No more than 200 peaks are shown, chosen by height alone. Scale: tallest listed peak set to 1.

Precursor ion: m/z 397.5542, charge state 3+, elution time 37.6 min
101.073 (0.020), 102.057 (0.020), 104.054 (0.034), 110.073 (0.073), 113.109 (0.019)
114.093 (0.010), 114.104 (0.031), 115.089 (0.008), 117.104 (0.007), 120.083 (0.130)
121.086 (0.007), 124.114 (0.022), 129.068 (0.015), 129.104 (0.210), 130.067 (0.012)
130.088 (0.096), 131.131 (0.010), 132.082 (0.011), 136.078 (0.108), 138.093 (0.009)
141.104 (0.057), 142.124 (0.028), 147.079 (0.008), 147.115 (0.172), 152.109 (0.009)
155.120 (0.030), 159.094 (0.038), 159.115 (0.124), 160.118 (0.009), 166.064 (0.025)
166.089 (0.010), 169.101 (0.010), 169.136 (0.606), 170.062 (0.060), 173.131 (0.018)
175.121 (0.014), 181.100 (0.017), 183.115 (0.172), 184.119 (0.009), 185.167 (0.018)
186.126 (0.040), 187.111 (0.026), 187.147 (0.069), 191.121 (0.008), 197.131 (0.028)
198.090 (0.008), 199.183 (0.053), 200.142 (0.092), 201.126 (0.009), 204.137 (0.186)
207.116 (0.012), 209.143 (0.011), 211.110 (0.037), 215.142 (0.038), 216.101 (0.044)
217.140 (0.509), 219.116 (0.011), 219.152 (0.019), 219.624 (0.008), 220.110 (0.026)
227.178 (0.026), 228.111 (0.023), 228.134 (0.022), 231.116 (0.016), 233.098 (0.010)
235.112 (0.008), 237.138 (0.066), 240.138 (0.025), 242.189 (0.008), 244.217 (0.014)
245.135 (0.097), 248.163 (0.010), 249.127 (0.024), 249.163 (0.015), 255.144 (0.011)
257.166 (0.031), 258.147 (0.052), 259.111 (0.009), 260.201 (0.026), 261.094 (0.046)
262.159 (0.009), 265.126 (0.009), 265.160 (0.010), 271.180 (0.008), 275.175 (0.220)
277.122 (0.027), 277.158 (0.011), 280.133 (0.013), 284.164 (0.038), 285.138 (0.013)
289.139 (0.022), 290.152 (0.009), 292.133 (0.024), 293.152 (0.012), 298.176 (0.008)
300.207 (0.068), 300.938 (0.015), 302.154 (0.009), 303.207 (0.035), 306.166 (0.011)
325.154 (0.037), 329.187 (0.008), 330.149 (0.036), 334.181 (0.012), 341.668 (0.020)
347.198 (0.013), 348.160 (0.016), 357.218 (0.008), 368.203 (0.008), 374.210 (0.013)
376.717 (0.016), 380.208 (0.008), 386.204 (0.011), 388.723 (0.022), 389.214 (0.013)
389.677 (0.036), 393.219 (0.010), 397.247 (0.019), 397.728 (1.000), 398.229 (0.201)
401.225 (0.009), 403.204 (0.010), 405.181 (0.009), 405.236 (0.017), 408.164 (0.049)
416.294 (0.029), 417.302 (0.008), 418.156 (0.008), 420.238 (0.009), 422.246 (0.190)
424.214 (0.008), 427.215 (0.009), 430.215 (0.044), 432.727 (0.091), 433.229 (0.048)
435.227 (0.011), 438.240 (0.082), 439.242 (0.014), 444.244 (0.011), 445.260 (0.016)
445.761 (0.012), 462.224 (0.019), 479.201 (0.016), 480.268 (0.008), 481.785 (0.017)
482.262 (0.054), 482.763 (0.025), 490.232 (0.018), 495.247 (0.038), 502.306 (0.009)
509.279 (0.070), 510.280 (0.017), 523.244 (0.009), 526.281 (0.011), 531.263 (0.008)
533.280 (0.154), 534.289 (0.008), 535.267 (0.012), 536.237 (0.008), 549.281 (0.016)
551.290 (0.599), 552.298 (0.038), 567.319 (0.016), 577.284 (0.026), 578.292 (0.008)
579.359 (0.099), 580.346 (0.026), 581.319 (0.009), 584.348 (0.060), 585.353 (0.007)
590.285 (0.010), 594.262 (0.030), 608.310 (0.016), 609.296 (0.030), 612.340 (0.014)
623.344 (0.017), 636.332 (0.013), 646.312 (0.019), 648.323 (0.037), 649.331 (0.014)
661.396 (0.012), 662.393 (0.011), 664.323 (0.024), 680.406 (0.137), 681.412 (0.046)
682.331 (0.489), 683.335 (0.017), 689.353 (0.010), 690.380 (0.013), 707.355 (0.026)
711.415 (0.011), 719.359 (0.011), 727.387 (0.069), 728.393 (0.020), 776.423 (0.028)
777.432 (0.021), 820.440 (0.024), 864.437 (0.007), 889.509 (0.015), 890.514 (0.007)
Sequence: NLVHFAAYQK - high
Molecular formula: C56H83N15O14 | Calculated mass: 1189.6244 Da | Intensity explained: 19% | Bonds covered: 7 of 9 | Protein match: YdhG-like domain-containing protein (CKN69_03200, A0A7Z8CZT5) | Organism: Carnobacterium divergens | Neutral mass: 1189.641 Da | Residues the ladder does not order: N1-L2, F5-A6
Assigned peaks: y2 = 275.175; y1-H2O = 129.104; y1 = 147.115; immonium F = 120.083; immonium Y = 136.078; y1-NH3 = 130.088; a2 = 200.142; y7++ = 432.727; y3 = 438.240; immonium H = 110.073; y4 = 509.279; y6 = 727.387; y8++ = 482.262; y2-NH3 = 258.147; y7++ iso1 = 433.229; b2-NH3 = 211.110; y2-H2O = 257.166; y8++ iso1 = 482.763; immonium Q = 101.073; y6 iso1 = 728.393; y4 iso1 = 510.280; y3 iso1 = 439.242; y4++ = 255.144; y2++ = 138.093; y7-NH3++ = 424.214; b7-H2O++ = 368.203; y3++ = 219.624; immonium F iso1 = 121.086

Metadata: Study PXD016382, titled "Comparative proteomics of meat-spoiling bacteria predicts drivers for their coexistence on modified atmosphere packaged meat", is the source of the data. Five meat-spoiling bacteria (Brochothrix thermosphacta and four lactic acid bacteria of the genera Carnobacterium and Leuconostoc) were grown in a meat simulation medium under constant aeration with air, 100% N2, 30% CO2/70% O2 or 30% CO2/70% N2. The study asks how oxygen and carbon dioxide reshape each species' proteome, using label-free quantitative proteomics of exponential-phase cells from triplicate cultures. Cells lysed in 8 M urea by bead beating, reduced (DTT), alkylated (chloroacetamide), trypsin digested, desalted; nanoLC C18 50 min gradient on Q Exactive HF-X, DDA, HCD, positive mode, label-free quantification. Sample details: material: bacterial cells; medium: meat simulation medium; time: exponential growth phase. The digest was prepared with trypsin. The peptide ions were fragmented by HCD; the mass spectrometer was Q Exactive HF-X.